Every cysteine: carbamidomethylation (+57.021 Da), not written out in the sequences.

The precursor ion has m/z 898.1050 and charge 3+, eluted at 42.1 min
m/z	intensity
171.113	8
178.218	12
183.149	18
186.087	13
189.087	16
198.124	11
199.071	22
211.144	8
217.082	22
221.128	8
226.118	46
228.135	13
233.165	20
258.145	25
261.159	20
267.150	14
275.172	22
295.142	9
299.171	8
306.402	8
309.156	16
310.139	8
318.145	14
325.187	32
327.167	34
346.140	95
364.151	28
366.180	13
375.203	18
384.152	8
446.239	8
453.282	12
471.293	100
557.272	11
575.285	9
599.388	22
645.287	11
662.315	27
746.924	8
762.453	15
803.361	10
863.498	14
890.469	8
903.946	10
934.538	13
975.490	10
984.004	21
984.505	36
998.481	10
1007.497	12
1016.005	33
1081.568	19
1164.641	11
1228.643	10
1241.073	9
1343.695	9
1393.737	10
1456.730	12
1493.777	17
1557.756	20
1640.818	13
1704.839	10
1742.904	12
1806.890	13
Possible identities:
- DTFLNAPQTFTNNFM[Oxidation]ATYKPVQK	0.99
PTMs: oxidation on M15 | Mass error: -2.6 ppm | Intensity explained: 76% | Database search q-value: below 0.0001 | Protein's organism: Flavobacterium johnsoniae | Residues whose order the peaks leave open: D1-T2, L4-A6, P7-T9, F10-T11, P20-V21, Q22-K23
Fragment assignments: 275.172 -> y2, 471.293 -> y4, 599.388 -> y5, 762.453 -> y6, 863.498 -> y7, 934.538 -> y8, 1081.568 -> y9, 1228.643 -> y10, 1456.730 -> y12, 1704.839 -> y14, 1016.005 -> y17++, 217.082 -> b2, 364.151 -> b3, 662.315 -> b6, 258.145 -> y2-NH3, 453.282 -> y4-H2O, 1164.641 -> y10-CH4SO, 1493.777 -> y13-CH4SO, 984.004 -> y17-CH4SO++, 1007.497 -> y17-NH3++, 199.071 -> b2-H2O, 346.140 -> b3-H2O, 645.287 -> b6-NH3, 189.087 -> a2, 186.087 -> internal NA, 198.124 -> internal PQ-CO, 226.118 -> internal PQ, 228.135 -> internal LN, 233.165 -> internal FL-CO, 261.159 -> internal FL, 299.171 -> internal LNA, 309.156 -> internal PQT-H2O, 325.187 -> internal PVQ, 327.167 -> internal PQT, 375.203 -> internal FLN, 446.239 -> internal FLNA, 575.285 -> internal PQTFT, 984.505 -> y17-CH4SO++ isotope

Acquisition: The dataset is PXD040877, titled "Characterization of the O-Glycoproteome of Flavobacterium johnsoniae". Material from Flavobacterium johnsoniae UW101 was analysed. Sample conditions: strain: UW101; extract: SDS-PAGE gel bands, trypsin digest. Enzyme used for proteolysis: trypsin. What were the spectra measured on? Orbitrap Fusion Lumos.